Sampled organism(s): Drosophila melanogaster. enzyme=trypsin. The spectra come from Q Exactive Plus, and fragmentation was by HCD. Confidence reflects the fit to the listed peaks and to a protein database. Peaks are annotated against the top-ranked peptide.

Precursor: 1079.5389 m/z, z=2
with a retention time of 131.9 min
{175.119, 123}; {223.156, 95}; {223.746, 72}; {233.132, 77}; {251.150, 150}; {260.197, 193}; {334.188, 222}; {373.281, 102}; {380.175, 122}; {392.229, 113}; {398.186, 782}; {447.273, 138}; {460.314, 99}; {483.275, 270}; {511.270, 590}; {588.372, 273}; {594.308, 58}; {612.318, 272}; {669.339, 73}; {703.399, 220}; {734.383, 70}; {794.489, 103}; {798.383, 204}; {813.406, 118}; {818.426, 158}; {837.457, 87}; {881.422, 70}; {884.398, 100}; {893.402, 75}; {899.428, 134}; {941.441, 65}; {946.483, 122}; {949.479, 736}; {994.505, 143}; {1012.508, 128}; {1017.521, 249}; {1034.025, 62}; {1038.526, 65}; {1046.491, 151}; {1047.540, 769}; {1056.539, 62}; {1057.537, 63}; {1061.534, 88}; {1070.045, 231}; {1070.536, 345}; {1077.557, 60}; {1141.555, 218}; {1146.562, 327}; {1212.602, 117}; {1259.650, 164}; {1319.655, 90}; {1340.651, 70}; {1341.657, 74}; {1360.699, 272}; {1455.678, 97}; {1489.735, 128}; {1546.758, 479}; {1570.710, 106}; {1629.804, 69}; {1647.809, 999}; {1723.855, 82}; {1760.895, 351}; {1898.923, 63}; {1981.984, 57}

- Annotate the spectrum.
  260.197 y2, 373.281 y3, 460.314 y4, 588.372 y5, 703.399 y6, 818.426 y7, 946.483 y8, 1017.521 y9, 1146.562 y10, 1259.650 y11, 1360.699 y12, 1489.735 y13, 1546.758 y14, 1647.809 y15, 1760.895 y16, 949.479 y17²⁺, 398.186 b3, 511.270 b4, 612.318 b5, 669.339 b6, 798.383 b7, 899.428 b8, 1012.508 b9, 1141.555 b10, 1212.602 b11, 1340.651 b12, 1455.678 b13, 1570.710 b14, 893.402 b16²⁺, 1629.804 y15-H2O, 334.188 b3-CH4SO, 380.175 b3-H2O, 447.273 b4-CH4SO, 594.308 b5-H2O, 734.383 b7-CH4SO, 881.422 b8-H2O, 994.505 b9-H2O, 1077.557 b10-CH4SO, 884.398 b16-H2O²⁺, 233.132 a2, 483.275 a4, 1047.540 precursor-CH4SO²⁺, 1070.536 precursor-H2O²⁺, 223.156 internal IH-CO, 251.150 internal IH, 1341.657 b12 isotope

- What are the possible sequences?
  M(+15.99)IHITGETIEAQDDQSLLK (confident)

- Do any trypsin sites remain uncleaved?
  No missed cleavages.

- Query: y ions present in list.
  y2, y3, y4, y5, y6, y7, y8, y9, y10, y11, y12, y13, y14, y15, y16 and y17.

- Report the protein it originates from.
  FI07923p (Karybeta3, Q9VN44), residues 220 to 238.